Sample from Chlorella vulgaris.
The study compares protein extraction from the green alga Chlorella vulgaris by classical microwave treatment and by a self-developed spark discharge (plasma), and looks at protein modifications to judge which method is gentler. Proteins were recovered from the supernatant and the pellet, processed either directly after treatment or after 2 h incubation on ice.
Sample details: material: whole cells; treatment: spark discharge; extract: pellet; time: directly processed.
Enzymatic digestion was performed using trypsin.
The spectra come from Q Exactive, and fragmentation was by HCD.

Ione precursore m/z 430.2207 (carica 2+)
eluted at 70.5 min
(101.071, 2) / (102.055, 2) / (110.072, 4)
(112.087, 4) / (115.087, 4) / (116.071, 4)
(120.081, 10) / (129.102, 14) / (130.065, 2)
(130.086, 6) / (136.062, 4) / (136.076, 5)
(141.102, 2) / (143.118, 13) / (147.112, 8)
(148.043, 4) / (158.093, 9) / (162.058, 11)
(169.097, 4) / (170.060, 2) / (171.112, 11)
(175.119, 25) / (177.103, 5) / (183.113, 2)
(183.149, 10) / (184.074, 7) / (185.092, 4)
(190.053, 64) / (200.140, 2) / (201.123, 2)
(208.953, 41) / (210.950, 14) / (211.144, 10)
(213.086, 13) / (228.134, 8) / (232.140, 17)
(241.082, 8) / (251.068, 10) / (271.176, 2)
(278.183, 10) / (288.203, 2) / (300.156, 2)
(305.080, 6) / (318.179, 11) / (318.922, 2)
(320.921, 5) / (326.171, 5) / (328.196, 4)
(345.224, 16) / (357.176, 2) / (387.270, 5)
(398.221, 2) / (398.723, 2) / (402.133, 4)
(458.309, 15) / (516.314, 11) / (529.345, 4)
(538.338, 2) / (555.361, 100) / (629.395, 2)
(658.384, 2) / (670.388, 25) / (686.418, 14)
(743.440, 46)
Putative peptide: [Acetyl]-M[Oxidation]DPLLGR (confidence 0.99)
Modifications: acetylation on the N-terminus and oxidation on M1 | Molecular formula: C36H62N10O12S | Monoisotopic mass: 858.4269 Da | Precursor mass error: -0.1 ppm | Bond coverage: 6 of 6 | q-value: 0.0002 | Source protein: Uncharacterized protein (D9Q98_004722, A0A9D4TQ92) | Species: Chlorella vulgaris | Precursor neutral mass: 858.427 Da | Residues whose order the peaks leave open: none
Labelled peaks: 112.087: imm R-NH3, 158.093: y1-NH3, 162.058: a1, 175.119: y1, 183.149: internal PL-CO, 185.092: internal DP-CO, 190.053: b1, 211.144: internal PL, 213.086: internal DP, 232.140: y2, 241.082: b2-CH4SO, 278.183: y5 2+, 305.080: b2, 326.171: internal DPL, 328.196: y3-NH3, 345.224: y3, 398.221: p-CH4SO 2+, 402.133: b3, 458.309: y4, 538.338: y5-NH3, 555.361: y5, 670.388: y6
Further peaks fit a co-eluting peptide: IGGLEVLR (2+, m/z 428.77): 171.112: b2, 228.134: b3, 288.203: y2, 387.270: y3, 516.314: y4, 629.395: y5, 686.418: y6, 743.440: y7